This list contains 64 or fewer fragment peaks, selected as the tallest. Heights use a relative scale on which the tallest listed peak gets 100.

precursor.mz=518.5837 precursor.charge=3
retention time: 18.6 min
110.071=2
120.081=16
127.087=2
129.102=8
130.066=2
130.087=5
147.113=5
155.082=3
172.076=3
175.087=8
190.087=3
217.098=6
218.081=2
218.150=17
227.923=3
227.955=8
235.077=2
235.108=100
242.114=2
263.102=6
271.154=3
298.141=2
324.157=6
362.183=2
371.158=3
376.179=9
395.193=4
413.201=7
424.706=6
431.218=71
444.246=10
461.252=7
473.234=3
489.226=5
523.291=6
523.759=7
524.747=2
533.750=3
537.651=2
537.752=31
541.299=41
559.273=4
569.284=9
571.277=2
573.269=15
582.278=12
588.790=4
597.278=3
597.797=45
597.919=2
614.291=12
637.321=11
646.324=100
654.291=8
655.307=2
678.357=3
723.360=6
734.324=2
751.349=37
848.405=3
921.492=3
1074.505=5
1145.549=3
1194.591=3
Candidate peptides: {"DFPGSESRHPPEAK": "confident, 99%"}
Chemical formula: C67H100N20O23; Calculated monoisotopic mass: 1552.7270 Da; Cleavages seen: 9 of 13; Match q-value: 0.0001; Species: Heterocephalus glaber; Observed mass: 1552.729 Da; Residues the ladder does not order: D1-F2, S5-E6, S7-R8, P11-E12
Ion assignments: a2+ at 235.108; y12++ at 646.324; y12+++ at 431.218; y11++ at 597.797; y5+ at 541.299; y2+ at 218.150; imm(F) at 120.081; PGSESR internal at 614.291; y12-H2O++ at 637.321; y4+ at 444.246; y10++ at 569.284; y1-H2O+ at 129.102; y8++ at 461.252; b2+ at 263.102; y5-H2O+ at 523.291; PPE internal at 324.157; y1+ at 147.113; y1-NH3+ at 130.087; y11-H2O++ at 588.790; PPEA internal at 395.193; y5++ at 271.154; y11+ at 1194.591; PG internal at 155.082; y8+ at 921.492; PGSE internal at 371.158; y6+ at 678.357; PEA internal at 298.141; PGS internal at 242.114; PG-CO internal at 127.087; imm(H) at 110.071

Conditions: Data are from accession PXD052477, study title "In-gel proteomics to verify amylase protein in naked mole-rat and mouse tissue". Species in the dataset: Mus musculus and Heterocephalus glaber. Sample conditions: extract: in-gel tryptic digest. Peptides were generated by digestion with trypsin. Fragmentation was carried out by HCD, with Orbitrap Exploris 480 as the instrument.